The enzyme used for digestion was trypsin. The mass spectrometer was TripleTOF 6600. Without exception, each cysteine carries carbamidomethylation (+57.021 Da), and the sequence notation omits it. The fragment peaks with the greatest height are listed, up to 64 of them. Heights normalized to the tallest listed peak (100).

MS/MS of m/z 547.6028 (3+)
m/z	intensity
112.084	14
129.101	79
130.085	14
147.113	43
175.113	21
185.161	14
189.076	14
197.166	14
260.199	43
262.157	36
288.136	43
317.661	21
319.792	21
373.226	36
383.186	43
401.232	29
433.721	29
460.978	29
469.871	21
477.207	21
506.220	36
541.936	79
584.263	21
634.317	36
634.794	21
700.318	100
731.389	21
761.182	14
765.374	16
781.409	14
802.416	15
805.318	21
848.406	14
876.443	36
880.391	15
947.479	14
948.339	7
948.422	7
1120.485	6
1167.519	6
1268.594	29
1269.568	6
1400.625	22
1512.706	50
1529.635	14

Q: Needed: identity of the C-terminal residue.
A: The residue is arginine (R).

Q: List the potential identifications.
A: KIMTSTVDMKDESR (confidence 99%)

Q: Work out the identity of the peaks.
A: y(5) 2+ at 317.66, b(3) at 373.23, y(6) 2+ at 383.19, y(4) at 506.22, precursor-NH3 3+ at 541.94, y(10) 2+ at 584.26, y(5) at 634.32, y(11) 2+ at 634.79, y(12) 2+ at 700.32, b(8) at 876.44, y(7) at 880.39, y(10) at 1167.52, y(11) at 1268.59, y(13) at 1512.71

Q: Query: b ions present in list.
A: b3 and b8.

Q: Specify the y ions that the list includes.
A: y4, y5, y6, y7, y10, y11, y12 and y13.

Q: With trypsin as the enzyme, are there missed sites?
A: Yes, 2: after K1 and K10.

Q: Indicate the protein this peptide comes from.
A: DNA/RNA-binding protein Alba-like protein (CEY00_Acc12557, A0A2R6QZP9), residues 77 to 90 (other genes whose proteins hold it: 3).